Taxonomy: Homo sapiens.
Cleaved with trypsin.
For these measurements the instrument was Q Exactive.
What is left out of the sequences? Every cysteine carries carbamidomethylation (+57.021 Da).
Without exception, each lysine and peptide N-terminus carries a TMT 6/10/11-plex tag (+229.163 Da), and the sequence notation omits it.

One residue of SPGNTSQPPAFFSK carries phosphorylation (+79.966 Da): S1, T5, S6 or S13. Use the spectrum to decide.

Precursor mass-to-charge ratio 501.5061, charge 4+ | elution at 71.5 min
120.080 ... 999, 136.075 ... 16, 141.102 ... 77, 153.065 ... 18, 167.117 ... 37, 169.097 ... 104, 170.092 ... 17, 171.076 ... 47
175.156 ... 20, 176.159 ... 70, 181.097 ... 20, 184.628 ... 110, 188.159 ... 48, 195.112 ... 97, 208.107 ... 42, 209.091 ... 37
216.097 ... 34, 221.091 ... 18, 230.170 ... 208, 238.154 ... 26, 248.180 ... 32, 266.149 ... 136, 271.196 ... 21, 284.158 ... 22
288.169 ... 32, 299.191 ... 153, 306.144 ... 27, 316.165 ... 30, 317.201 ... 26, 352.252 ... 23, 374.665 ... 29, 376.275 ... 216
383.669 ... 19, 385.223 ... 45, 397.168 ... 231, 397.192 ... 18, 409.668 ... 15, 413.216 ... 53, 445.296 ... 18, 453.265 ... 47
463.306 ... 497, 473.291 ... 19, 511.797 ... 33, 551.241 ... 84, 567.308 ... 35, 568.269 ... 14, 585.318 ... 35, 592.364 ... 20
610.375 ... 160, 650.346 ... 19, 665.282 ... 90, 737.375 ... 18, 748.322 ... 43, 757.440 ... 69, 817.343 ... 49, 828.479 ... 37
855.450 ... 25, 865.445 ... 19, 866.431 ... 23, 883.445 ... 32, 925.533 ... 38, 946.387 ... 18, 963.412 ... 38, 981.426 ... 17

Ion(s) b1 at 397.168, b3 at 551.241 and b4 at 665.282: match for S1, no match for T5. Placement on S1 fits b1 at 397.168, b3 at 551.241 and b4 at 665.282; placement on S6 does not. Fits S1, not S13: b1 at 397.168, y2 at 463.306 and y3 at 610.375. The modification is placed on S1, which gives S[Phospho]PGNTSQPPAFFSK.

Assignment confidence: almost certain, 99%
Assigned peaks: 376.275: y1, 463.306: y2, 610.375: y3, 757.440: y4, 828.479: y5, 925.533: y6, 511.797: y7^2, 397.168: b1, 551.241: b3, 665.282: b4, 981.426: b7, 445.296: y2-18, 592.364: y3-18, 453.265: b3-98, 567.308: b4-98, 748.322: b5-18, 883.445: b7-98, 963.412: b7-18, 141.102: PA-28 internal, 167.117: PP-28 internal, 169.097: PA internal, 195.112: PP internal, 216.097: NT internal, 266.149: PPA internal, 316.165: PAF internal, 413.216: PPAF internal, 120.080: imm F, 230.170: cleaved tag